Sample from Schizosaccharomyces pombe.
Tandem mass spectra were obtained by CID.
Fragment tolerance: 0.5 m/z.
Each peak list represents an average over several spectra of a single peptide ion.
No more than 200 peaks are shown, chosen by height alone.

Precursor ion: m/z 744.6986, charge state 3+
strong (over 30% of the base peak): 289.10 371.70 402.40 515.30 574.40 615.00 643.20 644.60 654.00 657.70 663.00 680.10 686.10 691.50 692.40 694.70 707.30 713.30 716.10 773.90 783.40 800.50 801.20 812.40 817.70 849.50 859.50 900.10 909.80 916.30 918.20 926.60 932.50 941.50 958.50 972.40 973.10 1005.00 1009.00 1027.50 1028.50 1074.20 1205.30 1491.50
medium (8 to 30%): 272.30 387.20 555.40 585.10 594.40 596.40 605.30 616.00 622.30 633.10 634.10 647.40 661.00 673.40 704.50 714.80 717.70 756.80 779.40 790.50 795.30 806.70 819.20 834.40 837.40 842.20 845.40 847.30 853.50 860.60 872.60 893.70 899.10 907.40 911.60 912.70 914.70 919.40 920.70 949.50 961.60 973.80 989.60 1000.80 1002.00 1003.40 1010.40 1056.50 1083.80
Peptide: ESGMEVADVSSITNAPEILGGR - confident, 99%
PTMs: none | Elemental formula: C92H154N26O36S | Monoisotopic mass: 2231.0740 Da | Explained intensity: 39% | Stretches of unproven order: E1-S2, G3-M4, E5-V6, A7-D8, S10-I12, P16-E17, G21-R22
Interpreted peaks: 289.10 y3 +GGR, 402.40 y4 +L, 515.30 y5 +I, 812.40 y8 +APE, 926.60 y9 +N, 1027.50 y10 +T, 657.70 y13²⁺ +SSI, 707.30 y14²⁺ +V, 800.50 y16²⁺ +AD, 914.70 y18²⁺ +EV, 1009.00 y20²⁺ +GM, 633.10 b6, 819.20 b8 +AD, 918.20 b9 +V, 1205.30 b12 +SSI, 654.00 b13²⁺ +T, 1491.50 b15 +NA, 859.50 b17²⁺ +PE, 916.30 b18²⁺ +I, 972.40 b19²⁺ +L, 1000.80 b20²⁺ +G, 1010.40 y10-NH3, 594.40 b12-H2O²⁺, 605.30 y12-H2O²⁺ or a6, 795.30 y8-NH3 or b16²⁺, 1028.50 y10 M+1